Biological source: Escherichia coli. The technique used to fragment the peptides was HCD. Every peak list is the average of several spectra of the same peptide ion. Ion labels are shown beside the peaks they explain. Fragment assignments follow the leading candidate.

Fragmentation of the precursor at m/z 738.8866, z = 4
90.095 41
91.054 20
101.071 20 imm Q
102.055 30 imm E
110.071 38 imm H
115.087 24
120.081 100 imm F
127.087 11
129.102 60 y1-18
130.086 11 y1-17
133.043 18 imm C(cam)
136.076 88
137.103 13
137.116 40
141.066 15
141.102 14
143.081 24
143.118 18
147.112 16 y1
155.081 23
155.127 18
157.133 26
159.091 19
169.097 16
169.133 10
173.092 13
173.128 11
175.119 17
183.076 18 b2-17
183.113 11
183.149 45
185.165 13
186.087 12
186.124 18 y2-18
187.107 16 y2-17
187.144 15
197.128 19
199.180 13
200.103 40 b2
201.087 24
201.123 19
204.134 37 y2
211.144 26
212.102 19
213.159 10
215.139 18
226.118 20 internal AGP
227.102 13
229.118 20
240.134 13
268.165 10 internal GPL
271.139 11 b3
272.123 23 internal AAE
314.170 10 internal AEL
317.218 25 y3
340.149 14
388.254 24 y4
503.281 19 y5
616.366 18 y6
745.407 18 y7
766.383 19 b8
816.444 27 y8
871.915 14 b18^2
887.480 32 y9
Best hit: AQASTHGIGKFADVAC(cam)AGPLLAAELDALGK - 90%
PTMs: carbamidomethylation on C16
Elemental formula: C129H210N36O41S
Calculated monoisotopic mass: 2951.5175 Da
From protein: Phosphoglycerate kinase (pgk, P0A799)
Residues: 147-176
Protein's organism: Escherichia coli
Order not fixed by the main ion series: A1-Q2, S4-I8, G9-G18, P19-L21